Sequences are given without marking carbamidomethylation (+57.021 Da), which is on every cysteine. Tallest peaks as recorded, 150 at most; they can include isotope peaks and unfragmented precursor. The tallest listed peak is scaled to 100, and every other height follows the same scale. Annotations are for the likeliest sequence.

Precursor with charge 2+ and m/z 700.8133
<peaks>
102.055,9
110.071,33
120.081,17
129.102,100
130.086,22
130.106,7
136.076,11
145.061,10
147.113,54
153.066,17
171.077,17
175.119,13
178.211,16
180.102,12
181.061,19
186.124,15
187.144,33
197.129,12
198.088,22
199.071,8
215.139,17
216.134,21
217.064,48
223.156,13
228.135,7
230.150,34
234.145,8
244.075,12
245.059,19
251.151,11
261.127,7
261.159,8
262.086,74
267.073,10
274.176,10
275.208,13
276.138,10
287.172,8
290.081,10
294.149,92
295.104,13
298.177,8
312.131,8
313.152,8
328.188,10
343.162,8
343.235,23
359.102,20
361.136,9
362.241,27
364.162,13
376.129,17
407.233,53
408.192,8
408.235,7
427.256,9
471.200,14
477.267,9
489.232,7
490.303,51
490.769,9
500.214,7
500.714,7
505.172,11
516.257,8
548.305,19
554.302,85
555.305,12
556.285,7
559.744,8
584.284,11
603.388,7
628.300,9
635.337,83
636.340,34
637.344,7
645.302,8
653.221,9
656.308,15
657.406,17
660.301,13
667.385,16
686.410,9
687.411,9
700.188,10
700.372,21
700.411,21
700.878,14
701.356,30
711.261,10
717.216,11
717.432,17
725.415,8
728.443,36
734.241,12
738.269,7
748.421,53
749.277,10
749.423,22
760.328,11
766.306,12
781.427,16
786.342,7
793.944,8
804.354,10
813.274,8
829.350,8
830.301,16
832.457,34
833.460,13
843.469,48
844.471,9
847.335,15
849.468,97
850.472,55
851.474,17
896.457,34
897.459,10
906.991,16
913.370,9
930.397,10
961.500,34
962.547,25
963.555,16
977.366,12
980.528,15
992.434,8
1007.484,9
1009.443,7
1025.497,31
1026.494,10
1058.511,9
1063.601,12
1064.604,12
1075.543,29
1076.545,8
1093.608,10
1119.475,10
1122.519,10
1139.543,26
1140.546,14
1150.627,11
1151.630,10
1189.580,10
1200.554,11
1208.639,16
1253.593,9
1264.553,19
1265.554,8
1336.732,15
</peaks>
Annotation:
- y1 +K, 147.113
- y2 +M[Oxidation], 294.149
- y3 +L, 407.233
- y4 +F, 554.302
- y5 +I, 667.385
- y6 +N, 781.427
- y7 +D, 896.457
- y8 +E, 1025.497
- y9 +N, 1139.543
- y10 +N, 1253.593
- b2 +M[Oxidation]N, 262.086
- b3 +N, 376.129
- b4 +E, 505.172
- b6 +DN, 734.241
- y1-H2O, 129.102
- y1-NH3, 130.086
- y2-CH4SO, 230.150
- y2-H2O, 276.138
- y3-CH4SO, 343.235
- y4-CH4SO, 490.303
- y5-CH4SO, 603.388
- y6-CH4SO, 717.432
- y7-CH4SO, 832.457
- y8-CH4SO, 961.500
- y8-H2O, 1007.484
- y9-CH4SO, 1075.543
- y9-NH3, 1122.519
- y10-CH4SO, 1189.580
- b2-CH4SO, 198.088
- b2-H2O, 244.075
- b2-NH3, 245.059
- b3-CH4SO, 312.131
- b3-NH3, 359.102
- b6-NH3, 717.216
- b7-NH3, 830.301
- b8-CH4SO, 930.397
- b8-NH3, 977.366
- int(DNI), 343.162
- int(FLM[Oxidation]), 408.192
- imm. E, 102.055
- imm. F, 120.081
- y1-H2O iso1, 130.106
- y3 iso1, 408.235
- y4 iso1, 555.305
- y7-CH4SO iso1, 833.460
- y7 iso1, 897.459
- y8 iso1, 1026.494
- y9-CH4SO iso1, 1076.545
- y9 iso1, 1140.546
Possible identities:
1) M[Oxidation]NNEDNIFLM[Oxidation]K	firm, 99%
Monoisotopic mass: 1399.6112 Da; Precursor mass error: +0.6 ppm; Intensity explained: 42%; Cleavages seen: 10 of 10; Measured neutral mass: 1399.612 Da; Order not fixed by the main ion series: none

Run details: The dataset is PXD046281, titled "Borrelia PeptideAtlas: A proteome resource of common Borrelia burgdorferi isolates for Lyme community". The sample under study is from Borreliella burgdorferi. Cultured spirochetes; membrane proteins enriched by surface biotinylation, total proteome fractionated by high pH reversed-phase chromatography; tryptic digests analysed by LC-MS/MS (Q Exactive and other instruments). Recorded for this sample: run type: fraction series; strain: B31-5A4; extract: total proteome, high pH reversed-phase fractionation; fraction: fraction 13.